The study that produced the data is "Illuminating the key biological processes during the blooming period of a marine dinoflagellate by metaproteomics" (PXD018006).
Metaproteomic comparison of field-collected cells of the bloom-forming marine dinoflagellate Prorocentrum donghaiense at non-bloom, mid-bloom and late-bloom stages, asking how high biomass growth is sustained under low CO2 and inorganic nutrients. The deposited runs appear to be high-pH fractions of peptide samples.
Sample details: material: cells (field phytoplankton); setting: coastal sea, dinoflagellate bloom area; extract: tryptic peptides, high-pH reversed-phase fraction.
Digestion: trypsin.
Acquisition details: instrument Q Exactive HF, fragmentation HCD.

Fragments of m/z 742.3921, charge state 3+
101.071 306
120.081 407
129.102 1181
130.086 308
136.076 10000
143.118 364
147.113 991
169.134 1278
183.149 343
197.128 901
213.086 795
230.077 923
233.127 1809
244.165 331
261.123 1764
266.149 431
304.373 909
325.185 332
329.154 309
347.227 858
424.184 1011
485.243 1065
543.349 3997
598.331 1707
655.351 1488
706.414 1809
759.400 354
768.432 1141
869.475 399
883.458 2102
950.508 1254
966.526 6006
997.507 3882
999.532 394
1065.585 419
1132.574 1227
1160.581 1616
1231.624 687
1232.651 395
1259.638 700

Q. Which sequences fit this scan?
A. RGDGVIGIDNYVPYYPVSLK (prob. 99%)

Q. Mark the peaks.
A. 136.076 (immonium Y), 966.526 (y8), 543.349 (y5), 997.507 (b10), 883.458 (b9), 233.127 (int PY-CO), 706.414 (y6), 261.123 (int PY), 598.331 (b6), 1160.581 (b11), 655.351 (b7), 169.134 (int VP-CO), 1132.574 (a11), 129.102 (y1-H2O), 768.432 (b8), 485.243 (b5), 424.184 (int PYY), 147.113 (y1), 230.077 (int DN), 197.128 (int VP), 347.227 (y3), 1259.638 (b12), 1065.585 (y9), 869.475 (y7), 329.154 (b3), 130.086 (y1-NH3)

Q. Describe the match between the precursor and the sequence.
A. The expected m/z is 742.3915, making the error +0.7 ppm.

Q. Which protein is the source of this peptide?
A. NAD-dependent epimerase/dehydratase domain-containing protein (PCOR1329_LOCUS20846, A0ABN9RHW3, Prorocentrum cordatum), residues 105 to 124.

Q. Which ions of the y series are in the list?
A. y1, y3, y5, y6, y7, y8 and y9.

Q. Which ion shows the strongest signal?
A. Ion immonium Y is the peak at m/z 136.076: the immonium ion of tyrosine.